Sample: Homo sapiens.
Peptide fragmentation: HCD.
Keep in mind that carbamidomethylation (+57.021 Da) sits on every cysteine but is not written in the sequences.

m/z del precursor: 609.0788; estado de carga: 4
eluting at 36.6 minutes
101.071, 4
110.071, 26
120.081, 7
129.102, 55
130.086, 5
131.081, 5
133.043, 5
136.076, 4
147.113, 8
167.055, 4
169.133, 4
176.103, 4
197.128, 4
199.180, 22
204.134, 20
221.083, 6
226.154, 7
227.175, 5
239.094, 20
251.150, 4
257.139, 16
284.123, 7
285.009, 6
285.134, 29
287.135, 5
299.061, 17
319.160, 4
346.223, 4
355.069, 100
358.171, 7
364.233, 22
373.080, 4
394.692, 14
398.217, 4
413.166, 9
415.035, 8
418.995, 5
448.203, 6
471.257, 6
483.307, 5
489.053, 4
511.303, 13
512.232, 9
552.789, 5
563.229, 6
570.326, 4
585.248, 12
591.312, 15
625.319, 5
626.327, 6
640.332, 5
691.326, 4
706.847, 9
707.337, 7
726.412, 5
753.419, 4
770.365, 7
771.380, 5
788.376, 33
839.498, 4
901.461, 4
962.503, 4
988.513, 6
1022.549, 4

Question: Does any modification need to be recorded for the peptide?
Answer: Yes - deamidation on N20.

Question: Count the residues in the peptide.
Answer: Residues: 22.

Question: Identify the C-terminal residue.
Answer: The residue is lysine (K).

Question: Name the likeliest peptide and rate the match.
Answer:
#1 LIHFPVSVKPGEEVIPKDEN(+0.98)GK 99%

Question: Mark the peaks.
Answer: [(129.102, "y1-H2O"), (788.376, "y7"), (110.071, "immonium H"), (199.180, "a2"), (364.233, "b3"), (204.134, "y2"), (394.692, "y7++"), (511.303, "b4"), (585.248, "internal-PKDEN(+0.98)"), (706.847, "y13++"), (413.166, "internal-PGEE"), (512.232, "internal-PGEEV"), (147.113, "y1"), (120.081, "immonium F"), (284.123, "internal-PGE"), (770.365, "y7-H2O"), (563.229, "y5"), (448.203, "y4"), (130.086, "y1-NH3"), (227.175, "b2"), (483.307, "a4"), (625.319, "internal-PGEEVI"), (319.160, "y3"), (691.326, "y6"), (346.223, "b3-H2O"), (901.461, "y8"), (398.217, "internal-IHF")]

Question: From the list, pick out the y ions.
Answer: y1, y2, y3, y4, y5, y6, y7, y8 and y13.